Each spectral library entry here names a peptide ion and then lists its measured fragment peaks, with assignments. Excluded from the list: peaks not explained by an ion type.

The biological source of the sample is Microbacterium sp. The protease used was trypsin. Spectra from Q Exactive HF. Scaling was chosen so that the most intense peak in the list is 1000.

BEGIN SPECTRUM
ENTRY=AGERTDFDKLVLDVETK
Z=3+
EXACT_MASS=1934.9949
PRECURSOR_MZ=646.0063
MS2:
147.11[153] "y1"
185.16[112] "internal LV-CO"
187.11[25] "internal DV-CO"
213.16[94] "internal LV"
215.10[22] "internal DV"
229.12[69] "internal LD"
230.15[79] "y2-H2O"
244.13[72] "internal DK"
248.16[497] "y2"
328.19[126] "internal VLD"
344.15[34] "internal DVE"
359.19[129] "y3-H2O"
377.20[139] "y3"
414.21[23] "b4"
457.23[59] "internal LDVE"
476.27[291] "y4"
501.73[33] "b9-H2O++"
558.28[199] "b10-H2O++"
567.28[122] "b10++"
591.30[204] "y5"
616.81[77] "b11++"
630.28[373] "b6"
704.38[536] "y6"
730.87[38] "b13++"
777.35[258] "b7"
803.45[668] "y7"
874.38[33] "b8-H2O"
892.38[1000] "b8"
916.53[292] "y8"
1020.47[273] "b9"
1133.57[29] "b10"
END SPECTRUM
Match probability: 0.99

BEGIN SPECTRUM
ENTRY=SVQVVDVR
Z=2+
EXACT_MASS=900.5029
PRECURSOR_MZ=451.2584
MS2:
72.08[203] "immonium V"
84.04[67] "immonium Q-NH3"
101.07[312] "immonium Q"
159.11[1000] "a2"
169.10[112] "b2-H2O"
175.12[204] "y1"
187.11[277] "b2"
228.13[80] "internal VQ"
274.19[851] "y2"
315.17[70] "b3"
389.21[97] "y3"
488.28[112] "y4"
587.35[237] "y5"
715.40[192] "y6"
END SPECTRUM
Match probability: 0.99

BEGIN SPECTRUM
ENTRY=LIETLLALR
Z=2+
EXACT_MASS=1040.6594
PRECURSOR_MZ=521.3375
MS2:
86.10[953] "immonium L/I"
175.12[73] "y1"
199.18[1000] "a2"
227.18[273] "b2"
359.24[59] "y3"
472.33[185] "y4"
585.40[73] "y5"
686.45[308] "y6"
815.50[890] "y7"
928.58[78] "y8"
END SPECTRUM
Match probability: 0.99